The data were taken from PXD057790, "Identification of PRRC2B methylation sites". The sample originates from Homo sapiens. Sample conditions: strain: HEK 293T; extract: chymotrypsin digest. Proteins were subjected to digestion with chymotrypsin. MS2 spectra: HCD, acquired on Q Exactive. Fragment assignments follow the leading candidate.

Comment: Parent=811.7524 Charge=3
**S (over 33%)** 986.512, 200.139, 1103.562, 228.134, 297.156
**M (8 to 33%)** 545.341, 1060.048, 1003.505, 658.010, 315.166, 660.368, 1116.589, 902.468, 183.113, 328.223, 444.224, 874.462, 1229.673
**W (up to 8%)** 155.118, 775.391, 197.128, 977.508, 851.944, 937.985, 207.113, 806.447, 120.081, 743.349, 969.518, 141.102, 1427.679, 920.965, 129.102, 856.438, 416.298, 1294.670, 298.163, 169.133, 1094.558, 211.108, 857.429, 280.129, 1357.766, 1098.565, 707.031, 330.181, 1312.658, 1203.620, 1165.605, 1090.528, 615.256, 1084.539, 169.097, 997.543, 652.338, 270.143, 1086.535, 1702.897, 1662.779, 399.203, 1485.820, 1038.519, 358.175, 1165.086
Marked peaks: 416.30 (y3 +RKL) | 545.34 (y4 +E) | 660.37 (y5 +D) | 775.39 (y6 +D) | 874.46 (y7 +V) | 1003.51 (y8 +E) | 1116.59 (y9 +I) | 1229.67 (y10 +L) | 1357.77 (y11 +K) | 1485.82 (y12 +Q) | 851.94 (y14(2+) +GC[Carbamidomethyl]) | 902.47 (y15(2+) +T) | 937.99 (y16(2+) +A) | 986.51 (y17(2+) +P) | 1060.05 (y18(2+) +F) | 707.03 (y18(3+)) | 1103.56 (y19(2+) +S) | 228.13 (b2 +NI) | 315.17 (b3 +S) | 857.43 (y7-NH3) | 977.51 (y17-H2O(2+)) | 1094.56 (y19-H2O(2+)) | 211.11 (b2-NH3) | 297.16 (b3-H2O) | 444.22 (b4-H2O) | 200.14 (a2) | 141.10 (internal-PA-CO) | 169.10 (internal-PA) | 270.14 (internal-PAT) | 615.26 (internal-PATGC[Carbamidomethyl]Q) | 120.08 (Imm-F)
Proposed sequence: NISFPATGC[Carbamidomethyl]QKLIEVDDERKL, probability 99%
Error: -0.7 ppm; Explained intensity: 80%; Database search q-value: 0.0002; Protein: Small ribosomal subunit protein eS6 (RPS6, P62753); Residues: 4-24; Measured neutral mass: 2432.235 Da